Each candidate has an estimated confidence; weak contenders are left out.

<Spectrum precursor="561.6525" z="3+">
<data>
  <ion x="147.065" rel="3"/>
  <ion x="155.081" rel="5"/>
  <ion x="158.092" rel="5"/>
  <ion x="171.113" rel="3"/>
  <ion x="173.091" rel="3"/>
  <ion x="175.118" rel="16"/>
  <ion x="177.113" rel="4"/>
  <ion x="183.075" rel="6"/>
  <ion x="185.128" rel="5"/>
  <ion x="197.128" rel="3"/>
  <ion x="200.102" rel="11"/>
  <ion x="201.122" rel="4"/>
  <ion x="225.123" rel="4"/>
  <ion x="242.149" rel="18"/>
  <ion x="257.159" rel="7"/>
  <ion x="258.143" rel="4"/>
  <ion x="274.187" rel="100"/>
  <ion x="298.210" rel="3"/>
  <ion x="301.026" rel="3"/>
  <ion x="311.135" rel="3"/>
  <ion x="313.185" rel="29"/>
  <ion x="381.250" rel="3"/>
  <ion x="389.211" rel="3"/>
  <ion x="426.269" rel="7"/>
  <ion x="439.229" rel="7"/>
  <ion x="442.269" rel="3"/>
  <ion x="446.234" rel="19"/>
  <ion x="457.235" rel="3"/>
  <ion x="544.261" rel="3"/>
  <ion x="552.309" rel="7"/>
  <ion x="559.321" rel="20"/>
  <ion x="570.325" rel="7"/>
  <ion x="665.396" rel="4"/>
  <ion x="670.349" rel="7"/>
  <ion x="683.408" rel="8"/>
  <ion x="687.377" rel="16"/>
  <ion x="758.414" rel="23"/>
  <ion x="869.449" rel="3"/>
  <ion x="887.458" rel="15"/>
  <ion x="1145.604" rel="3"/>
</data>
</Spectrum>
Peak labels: 175.118 y(1) +R, 274.187 y(2) +V, 389.211 y(3) +D, 446.234 y(4) +G, 559.321 y(5) +L, 687.377 y(6) +Q, 758.414 y(7) +A, 887.458 y(8) +E, 242.149 b(2) +IQ, 313.185 b(3) +A, 426.269 b(4) +L, 683.408 b(7) +ISG, 158.092 y(1)-17, 257.159 y(2)-17, 670.349 y(6)-17, 869.449 y(8)-18, 225.123 b(2)-17, 665.396 b(7)-18, 171.113 int. GI, 185.128 int. AL, 200.102 int. QA, 201.122 int. IS, 258.143 int. ISG, 298.210 int. ALI
Candidate: IQALISGIEAQLGDVR
Estimated confidence: almost certain
Competing matches: -
Bonds covered: 12 of 15 | Protein: Keratin, type I cytoskeletal 19 (KRT19, P08727) | Residues: 338-353 | Taxon: Homo sapiens | Precursor neutral mass: 1681.936 Da

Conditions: The material is from Homo sapiens. Experimental condition: material: cells; extract: streptavidin pull-down of biotinylated proteins. The peptides come from proteins digested with trypsin. Recorded on Q Exactive HF. Fragment m/z values are singly charged equivalents where a charge could be assigned, and as recorded otherwise.